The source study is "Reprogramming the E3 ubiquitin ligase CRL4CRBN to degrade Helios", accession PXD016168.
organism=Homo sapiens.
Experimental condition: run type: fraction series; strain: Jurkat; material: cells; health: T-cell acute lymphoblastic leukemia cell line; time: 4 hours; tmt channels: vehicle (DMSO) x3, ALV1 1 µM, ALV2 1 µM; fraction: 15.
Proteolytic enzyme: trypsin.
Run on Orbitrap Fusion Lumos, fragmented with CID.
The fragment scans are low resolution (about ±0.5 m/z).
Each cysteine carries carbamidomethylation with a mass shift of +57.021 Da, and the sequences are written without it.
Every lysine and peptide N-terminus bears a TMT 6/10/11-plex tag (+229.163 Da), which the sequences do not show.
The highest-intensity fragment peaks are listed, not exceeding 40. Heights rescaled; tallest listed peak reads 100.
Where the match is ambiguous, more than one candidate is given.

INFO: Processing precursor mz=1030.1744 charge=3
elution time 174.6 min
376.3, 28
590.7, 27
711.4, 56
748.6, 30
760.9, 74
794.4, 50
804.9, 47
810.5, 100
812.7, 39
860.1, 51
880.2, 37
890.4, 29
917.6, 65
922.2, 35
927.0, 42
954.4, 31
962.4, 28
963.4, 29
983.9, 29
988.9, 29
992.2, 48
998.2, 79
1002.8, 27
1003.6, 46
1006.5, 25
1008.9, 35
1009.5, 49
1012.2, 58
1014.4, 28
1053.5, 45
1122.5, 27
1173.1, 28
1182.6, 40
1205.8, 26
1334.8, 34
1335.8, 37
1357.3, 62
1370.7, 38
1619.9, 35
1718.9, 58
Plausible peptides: {"VTVVCEPEDYVVVSTEMQS[Formyl]SESK": 0.25, "VTVVCEPEDYVVVSTEMQSS[Formyl]ESK": 0.05, "VTVVCEPEDYVVVSTEMQSSES[Formyl]K": 0.05}
Too few site-determining ions to place the modification firmly.
Matched peaks for the first candidate: {"376.3": "y1", "794.4": "y5", "1053.5": "y7", "1182.6": "y8", "1370.7": "y10", "917.6": "b6", "1014.4": "b7", "760.9": "b11 2+", "1619.9": "b12", "810.5": "b12 2+", "1718.9": "b13", "860.1": "b13 2+", "954.4": "b15 2+", "1205.8": "b19 2+", "1357.3": "b22 2+", "1009.5": "b16-H2O 2+"}